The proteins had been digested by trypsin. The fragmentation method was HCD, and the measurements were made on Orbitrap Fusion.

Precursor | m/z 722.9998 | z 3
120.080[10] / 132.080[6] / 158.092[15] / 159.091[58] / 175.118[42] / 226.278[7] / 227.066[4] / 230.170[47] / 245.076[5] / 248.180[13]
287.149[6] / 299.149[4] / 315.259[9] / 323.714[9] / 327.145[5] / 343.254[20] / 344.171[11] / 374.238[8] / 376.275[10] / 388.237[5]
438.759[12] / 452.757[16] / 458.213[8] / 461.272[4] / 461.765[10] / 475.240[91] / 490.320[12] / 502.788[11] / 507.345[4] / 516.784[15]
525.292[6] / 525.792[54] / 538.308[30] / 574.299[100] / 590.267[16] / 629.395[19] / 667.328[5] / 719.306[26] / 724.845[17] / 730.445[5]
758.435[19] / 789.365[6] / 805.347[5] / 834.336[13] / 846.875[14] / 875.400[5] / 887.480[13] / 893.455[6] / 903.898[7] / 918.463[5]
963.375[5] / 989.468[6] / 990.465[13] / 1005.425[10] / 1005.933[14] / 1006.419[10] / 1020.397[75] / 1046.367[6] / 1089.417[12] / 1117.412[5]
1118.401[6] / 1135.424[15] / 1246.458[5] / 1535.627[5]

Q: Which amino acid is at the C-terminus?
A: R (arginine).

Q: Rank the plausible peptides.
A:
1. (+229.16)-IFREEQN(+0.98)GEDEDGGWR | 99%

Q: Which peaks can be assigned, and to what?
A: 120.080 [imm(F)]; 158.092 [y1-NH3]; 159.091 [imm(W)]; 175.118 [y1]; 227.066 [internal-ED-H2O]; 230.170 [whole tag]; 245.076 [internal-ED]; 315.259 [a1]; 323.714 [b3^2]; 343.254 [b1]; 344.171 [y2-NH3]; 388.237 [b4^2]; 452.757 [b5^2]; 458.213 [y4-NH3]; 475.240 [y4]; 490.320 [b2]; 516.784 [b6^2]; 574.299 [b7^2]; 590.267 [y5]; 629.395 [b3-NH3]; 667.328 [b9^2]; 719.306 [y6]; 724.845 [b10^2]; 758.435 [b4-NH3]; 789.365 [b11^2]; 834.336 [y7]; 846.875 [b12^2]; 887.480 [b5-NH3]; 903.898 [b14^2]; 963.375 [y8]; 1020.397 [y9]; 1117.412 [y10-H2O]; 1118.401 [y10-NH3]; 1135.424 [y10]; 1246.458 [y11-NH3]

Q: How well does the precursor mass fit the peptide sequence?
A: The expected m/z is 723.0012, making the error -1.9 ppm.

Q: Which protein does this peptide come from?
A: GRB10-interacting GYF protein 2 (GIGYF2, Q6Y7W6), residues 206 to 221.

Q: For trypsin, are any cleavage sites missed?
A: 1 (after R3).